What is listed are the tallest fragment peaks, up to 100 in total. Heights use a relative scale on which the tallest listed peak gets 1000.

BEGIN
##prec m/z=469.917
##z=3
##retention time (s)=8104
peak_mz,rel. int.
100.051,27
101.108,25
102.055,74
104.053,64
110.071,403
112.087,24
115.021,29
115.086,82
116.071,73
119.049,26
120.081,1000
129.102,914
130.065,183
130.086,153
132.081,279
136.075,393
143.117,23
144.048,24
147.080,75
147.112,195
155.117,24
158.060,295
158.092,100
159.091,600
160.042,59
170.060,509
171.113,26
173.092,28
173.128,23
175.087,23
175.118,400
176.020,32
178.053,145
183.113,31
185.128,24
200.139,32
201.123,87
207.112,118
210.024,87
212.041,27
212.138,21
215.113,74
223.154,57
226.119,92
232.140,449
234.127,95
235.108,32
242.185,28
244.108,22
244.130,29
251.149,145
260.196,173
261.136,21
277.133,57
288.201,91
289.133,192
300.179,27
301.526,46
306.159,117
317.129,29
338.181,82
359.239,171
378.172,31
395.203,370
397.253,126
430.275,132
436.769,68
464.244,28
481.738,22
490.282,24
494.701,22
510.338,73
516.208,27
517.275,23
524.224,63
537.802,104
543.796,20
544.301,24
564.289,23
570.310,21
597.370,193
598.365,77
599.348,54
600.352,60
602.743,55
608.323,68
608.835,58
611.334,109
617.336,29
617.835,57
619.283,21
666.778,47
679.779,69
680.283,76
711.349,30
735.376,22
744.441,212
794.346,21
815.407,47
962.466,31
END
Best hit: WFSDKFSLHLK
Probability: 0.99
Modifications: none
Calculated mass: 1406.7347 Da
Bond coverage: 9 of 10
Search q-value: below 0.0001
Protein: Citramalyl-CoA lyase, mitochondrial (Clybl, Q8R4N0)
Organism: Mus musculus
Observed mass: 1406.729 Da
Peak labels:
101.108: imm. K
110.071: imm. H
120.081: imm. F
129.102: y1-H2O+
130.086: y1-NH3+
147.112: y1+
159.091: imm. W
242.185: y2-H2O+
260.196: y2+
306.159: a2+
338.181: internal SLH
397.253: y3+
436.769: y7++
464.244: parent-NH3+++
510.338: y4+
537.802: y9++
597.370: y5+
611.334: y10++
744.441: y6+
794.346: b6-NH3+

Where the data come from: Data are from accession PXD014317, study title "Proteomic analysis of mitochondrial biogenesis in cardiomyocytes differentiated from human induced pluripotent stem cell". Organisms in this study: Homo sapiens and Mus musculus. Proteins were proteolysed with trypsin. Instrument = Q Exactive.